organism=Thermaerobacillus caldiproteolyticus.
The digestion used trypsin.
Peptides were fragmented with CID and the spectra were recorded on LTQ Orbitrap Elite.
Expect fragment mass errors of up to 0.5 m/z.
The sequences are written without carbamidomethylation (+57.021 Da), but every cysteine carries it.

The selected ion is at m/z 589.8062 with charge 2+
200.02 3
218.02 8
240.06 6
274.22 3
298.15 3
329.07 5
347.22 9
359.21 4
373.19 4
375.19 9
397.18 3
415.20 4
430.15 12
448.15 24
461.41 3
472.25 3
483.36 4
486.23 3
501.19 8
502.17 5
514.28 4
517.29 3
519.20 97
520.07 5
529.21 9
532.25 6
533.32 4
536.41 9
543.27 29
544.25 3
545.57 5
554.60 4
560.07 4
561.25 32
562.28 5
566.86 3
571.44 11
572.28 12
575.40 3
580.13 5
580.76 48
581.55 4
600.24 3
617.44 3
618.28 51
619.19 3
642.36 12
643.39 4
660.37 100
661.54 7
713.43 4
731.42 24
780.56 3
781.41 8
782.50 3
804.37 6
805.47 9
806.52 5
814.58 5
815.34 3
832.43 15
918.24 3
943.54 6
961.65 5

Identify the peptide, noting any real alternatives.
FVQSVVATEQA
Probability: 99%

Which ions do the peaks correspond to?
- y2, 218.02
- y3-H2O, 329.07
- a3 or y3, 347.22
- b3, 375.19
- y4-H2O, 430.15
- y4, 448.15
- y5-H2O, 501.19
- y5, 519.20
- y5 isotope, 520.07
- b5-H2O, 543.27
- b5, 561.25
- b5 isotope, 562.28
- precursor-H2O++, 580.76
- y6-H2O, 600.24
- y6, 618.28
- y6 isotope, 619.19
- b6-H2O, 642.36
- b6, 660.37
- b6 isotope, 661.54
- b7-H2O, 713.43
- b7, 731.42
- y8, 804.37
- b8, 832.43
- b9-H2O, 943.54

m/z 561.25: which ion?
At m/z 561.25 the ion is b5, which denotes the first 5 residues (FVQSV), charge 1+.

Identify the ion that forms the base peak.
m/z 660.37 represents b6, namely the first 6 residues (FVQSVV), charge 1+.

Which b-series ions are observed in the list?
b3, b5, b6, b7 and b8.